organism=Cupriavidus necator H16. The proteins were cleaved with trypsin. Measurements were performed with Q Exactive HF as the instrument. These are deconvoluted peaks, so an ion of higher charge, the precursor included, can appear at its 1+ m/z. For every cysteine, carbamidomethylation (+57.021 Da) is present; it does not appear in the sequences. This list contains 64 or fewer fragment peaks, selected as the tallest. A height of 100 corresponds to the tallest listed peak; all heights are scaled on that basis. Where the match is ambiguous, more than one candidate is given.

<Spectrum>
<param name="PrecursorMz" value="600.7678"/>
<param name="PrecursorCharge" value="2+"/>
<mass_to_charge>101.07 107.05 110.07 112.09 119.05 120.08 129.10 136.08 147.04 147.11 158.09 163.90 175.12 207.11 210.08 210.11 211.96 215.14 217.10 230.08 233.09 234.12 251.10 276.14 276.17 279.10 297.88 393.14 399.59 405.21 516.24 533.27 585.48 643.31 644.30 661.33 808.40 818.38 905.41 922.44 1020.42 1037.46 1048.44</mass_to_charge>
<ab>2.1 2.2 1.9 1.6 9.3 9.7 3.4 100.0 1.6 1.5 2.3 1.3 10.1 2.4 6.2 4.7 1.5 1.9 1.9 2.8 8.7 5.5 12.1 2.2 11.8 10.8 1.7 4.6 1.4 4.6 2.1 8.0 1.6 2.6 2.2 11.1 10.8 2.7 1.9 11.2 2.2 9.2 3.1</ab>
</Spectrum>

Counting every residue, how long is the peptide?
9 residues long.

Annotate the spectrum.
175.12 [y1], 276.17 [y2], 405.21 [y3], 533.27 [y4], 661.33 [y5], 808.40 [y6], 922.44 [y7], 1037.46 [y8], 279.10 [b2], 393.14 [b3], 158.09 [y1-17], 516.24 [y4-17], 643.31 [y5-18], 644.30 [y5-17], 905.41 [y7-17], 251.10 [a2], 230.08 [int(DN)], 101.07 [Imm-Q], 112.09 [Imm-R-17], 120.08 [Imm-F], 136.08 [Imm-Y]

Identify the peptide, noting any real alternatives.
  YDNFQQETR, probability 99%

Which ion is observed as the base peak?
m/z 136.08 is labelled Imm-Y, which refers to the immonium ion of tyrosine.

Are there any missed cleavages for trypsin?
No, none.

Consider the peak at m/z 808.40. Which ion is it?
At m/z 808.40 the ion is y6, which denotes the last 6 residues (FQQETR), charge 1+.